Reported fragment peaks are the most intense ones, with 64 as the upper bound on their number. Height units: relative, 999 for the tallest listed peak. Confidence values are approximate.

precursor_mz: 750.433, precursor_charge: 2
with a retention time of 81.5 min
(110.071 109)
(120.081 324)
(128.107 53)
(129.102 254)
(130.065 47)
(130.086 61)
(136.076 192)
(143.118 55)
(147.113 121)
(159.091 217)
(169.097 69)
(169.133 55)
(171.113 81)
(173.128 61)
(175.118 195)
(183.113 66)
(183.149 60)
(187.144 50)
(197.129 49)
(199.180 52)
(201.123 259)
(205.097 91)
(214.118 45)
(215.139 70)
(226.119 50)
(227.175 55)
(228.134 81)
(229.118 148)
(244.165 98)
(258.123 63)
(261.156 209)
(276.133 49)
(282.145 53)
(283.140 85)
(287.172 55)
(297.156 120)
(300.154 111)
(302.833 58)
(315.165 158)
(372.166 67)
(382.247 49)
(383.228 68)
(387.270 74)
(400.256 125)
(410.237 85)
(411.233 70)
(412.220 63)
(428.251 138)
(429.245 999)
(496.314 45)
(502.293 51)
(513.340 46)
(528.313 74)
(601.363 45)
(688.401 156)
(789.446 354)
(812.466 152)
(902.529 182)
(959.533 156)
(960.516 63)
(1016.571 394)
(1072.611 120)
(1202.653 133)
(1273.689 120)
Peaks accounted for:
y1: 147.113
y2: 261.156
y4: 429.245
y5: 528.313
y8: 812.466
y9: 959.533
y10: 1072.611
b2: 171.113
b3: 228.134
b4: 315.165
b5: 428.251
b7: 688.401
y1-H2O: 129.102
y1-NH3: 130.086
y4-H2O: 411.233
y4-NH3: 412.220
b4-H2O: 297.156
b5-H2O: 410.237
a2: 143.118
a4: 287.172
a5: 400.256
int(PA): 169.097
int(VP-CO): 169.133
int(SL-CO): 173.128
int(SL-H2O): 183.113
int(VP): 197.129
int(LL-CO): 199.180
int(SL): 201.123
int(FG): 205.097
int(LL): 227.175
int(PAN): 283.140
immonium F: 120.081
ID: LGGSLLFGNLVPANK [0.99]
Calculated monoisotopic mass: 1498.8508 Da
Intensity explained: 57%
Bond coverage: 10 of 14
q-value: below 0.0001
Neutral mass: 1498.851 Da
Order taken from the database: L1-G2, G8-L10, P12-A13
Probably mixed in: EVAWNLTSVDLVR, 2+, precursor 751.40. Ions: y1 175.118, b2 229.118, b3 300.154, y3 387.270, y5 601.363, y7 789.446, y8 902.529, y9 1016.571, y10 1202.653, y11 1273.689

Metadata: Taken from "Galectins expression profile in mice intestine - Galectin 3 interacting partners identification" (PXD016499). The sample comes from Mus musculus. Sample details: strain: C57BL/6; material: jejunum enterocytes. Cleaved with trypsin. Fragmented by HCD.